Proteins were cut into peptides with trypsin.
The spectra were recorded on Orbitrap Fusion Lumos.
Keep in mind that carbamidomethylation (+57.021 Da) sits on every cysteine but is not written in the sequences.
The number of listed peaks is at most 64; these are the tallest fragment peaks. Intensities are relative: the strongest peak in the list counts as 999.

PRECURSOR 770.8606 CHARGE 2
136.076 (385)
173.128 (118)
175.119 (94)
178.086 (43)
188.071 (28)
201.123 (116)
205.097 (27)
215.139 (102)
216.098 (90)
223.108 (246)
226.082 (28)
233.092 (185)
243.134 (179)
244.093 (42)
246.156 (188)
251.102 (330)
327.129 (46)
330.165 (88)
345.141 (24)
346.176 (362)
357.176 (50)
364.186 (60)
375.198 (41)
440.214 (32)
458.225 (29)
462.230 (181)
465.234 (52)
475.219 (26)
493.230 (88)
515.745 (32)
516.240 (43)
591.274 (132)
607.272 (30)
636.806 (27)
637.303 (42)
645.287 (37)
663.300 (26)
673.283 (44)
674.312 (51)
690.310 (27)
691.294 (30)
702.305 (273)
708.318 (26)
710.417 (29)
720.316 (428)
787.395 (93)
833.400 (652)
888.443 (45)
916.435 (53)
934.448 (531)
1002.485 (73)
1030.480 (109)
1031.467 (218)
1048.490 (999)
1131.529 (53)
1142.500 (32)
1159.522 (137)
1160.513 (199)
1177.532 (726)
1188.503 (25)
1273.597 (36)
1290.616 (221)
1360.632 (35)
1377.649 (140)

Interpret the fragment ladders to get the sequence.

The precursor at m/z 770.8606 with charge 2+ has a neutral mass of 1539.707 Da.

From a start of water plus a proton (19.018), the y ions read from the C-terminal end:
y1 175.119: +156.101 = R
y2 246.156: +71.037 = A
y3 375.198: +129.042 = E
y4 462.230: +87.032 = S
y5 591.274: +129.044 = E
y6 720.316: +129.042 = a mass that would fit E
y7 833.400: +113.084 = L/I
y8 934.448: +101.048 = T
y9 1048.490: +114.042 = N
y10 1177.532: +129.042 = E
y11 1290.616: +113.084 = L/I
y12 1377.649: +87.033 = S
Subtracting the last y ion from MH+: 163.06 = Y

With a proton (1.007) as the starting point, the b ladder from the N-terminus reads:
b2 251.102: +250.095 = a gap consistent with S + Y
b3 364.186: +113.084 = L/I
b4 493.230: +129.044 = E
b5 607.272: +114.042 = N
b6 708.318: +101.046 = T

These singly charged ions give only part of the sequence: YSLENTL[129.042]ESEAR. Each L may be isoleucine.

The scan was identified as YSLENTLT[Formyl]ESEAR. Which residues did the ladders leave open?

T[Formyl] weighs 129.043, for the gap of 129.042.
Total: 1539.705 Da calculated, 1539.707 Da from the precursor.

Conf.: strong
Peak assignments:
136.076,immonium Y
173.128,internal SL-CO
175.119,y1+
201.123,internal SL
215.139,internal TL
216.098,internal NT
223.108,a2+
226.082,internal EN-H2O
233.092,b2-H2O+
243.134,internal LE
244.093,internal EN
246.156,y2+
251.102,b2+
327.129,internal ENT-H2O
330.165,internal SLE
345.141,internal ENT
346.176,b3-H2O+
357.176,internal LEN
364.186,b3+
375.198,y3+
458.225,internal LENT
462.230,y4+
465.234,a4+
475.219,b4-H2O+
493.230,b4+
515.745,y9-H2O++
516.240,y9-NH3++
591.274,y5+
607.272,b5+
636.806,y11-H2O++
637.303,y11-NH3++
690.310,b6-H2O+
691.294,b6-NH3+
702.305,y6-H2O+
708.318,b6+
720.316,y6+
833.400,y7+
916.435,y8-H2O+
934.448,y8+
1030.480,y9-H2O+
1031.467,y9-NH3+
1048.490,y9+
1159.522,y10-H2O+
1160.513,y10-NH3+
1177.532,y10+
1273.597,y11-NH3+
1290.616,y11+
1360.632,y12-NH3+
1377.649,y12+